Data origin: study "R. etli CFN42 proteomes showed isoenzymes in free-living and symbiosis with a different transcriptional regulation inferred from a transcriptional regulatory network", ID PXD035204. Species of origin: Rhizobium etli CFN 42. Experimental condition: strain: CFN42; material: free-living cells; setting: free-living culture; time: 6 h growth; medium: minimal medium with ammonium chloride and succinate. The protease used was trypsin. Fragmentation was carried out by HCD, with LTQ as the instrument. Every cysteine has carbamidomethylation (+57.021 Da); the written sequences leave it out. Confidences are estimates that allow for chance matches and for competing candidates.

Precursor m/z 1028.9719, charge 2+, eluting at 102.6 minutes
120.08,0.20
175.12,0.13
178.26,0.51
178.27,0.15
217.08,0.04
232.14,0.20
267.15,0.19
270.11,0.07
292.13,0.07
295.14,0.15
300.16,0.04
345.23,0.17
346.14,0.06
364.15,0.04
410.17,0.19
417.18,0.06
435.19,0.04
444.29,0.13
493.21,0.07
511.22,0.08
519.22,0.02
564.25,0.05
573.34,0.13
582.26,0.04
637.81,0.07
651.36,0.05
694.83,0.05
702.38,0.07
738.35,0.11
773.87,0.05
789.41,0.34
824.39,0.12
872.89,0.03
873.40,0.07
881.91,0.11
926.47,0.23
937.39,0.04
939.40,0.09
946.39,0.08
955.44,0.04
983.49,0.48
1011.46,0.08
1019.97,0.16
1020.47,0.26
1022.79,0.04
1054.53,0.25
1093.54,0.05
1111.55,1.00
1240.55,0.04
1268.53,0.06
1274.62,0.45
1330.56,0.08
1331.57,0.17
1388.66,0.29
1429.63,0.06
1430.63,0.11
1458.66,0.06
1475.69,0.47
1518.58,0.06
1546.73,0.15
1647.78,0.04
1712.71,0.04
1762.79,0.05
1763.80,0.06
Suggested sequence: FFDTASNYGAGHSEEVLGR
Confidence: almost certain
Competing matches: none
PTMs: none
Theoretical neutral mass: 2055.9286 Da
Mass error: +0.3 ppm
Matched intensity: 82%
Backbone bonds with an ion: 18 of 18
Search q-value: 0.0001
Organism: Rhizobium etli
Measured neutral mass: 2055.929 Da
Order not shown by the fragments: none
Peak assignments: y(11) at 1111.55, y(9) at 983.49, y(14) at 1475.69, y(12) at 1274.62, y(7) at 789.41, y(13) at 1388.66, precursor-17^2+ at 1020.47, y(10) at 1054.53, y(8) at 926.47, imm(F) at 120.08, y(2) at 232.14, a(2) at 267.15, b(3) at 410.17, y(3) at 345.23, precursor-18^2+ at 1019.97, y(15) at 1546.73, b(2) at 295.14, y(1) at 175.12, y(5) at 573.34, y(4) at 444.29, y(16)^2+ at 824.39, y(17)^2+ at 881.91, y(14)^2+ at 738.35, b(8) at 946.39, b(4) at 511.22, y(17)-17^2+ at 873.40, y(6) at 702.38, b(4)-18 at 493.21, y(12)^2+ at 637.81, int(YGA) at 292.13, int(FDT-18) at 346.14, y(14)-17 at 1458.66, b(12) at 1268.53, y(17) M+1 at 1763.80, y(13)^2+ at 694.83, y(15)^2+ at 773.87, b(5)-18 at 564.25, y(11)-18 at 1093.54, y(17) at 1762.79, int(DT) at 217.08, y(16) at 1647.78, a(12) at 1240.55, b(5) at 582.26, y(18)^2+ at 955.44, int(FDT) at 364.15, int(FDTA) at 435.19, b(16) at 1712.71, y(17)-18^2+ at 872.89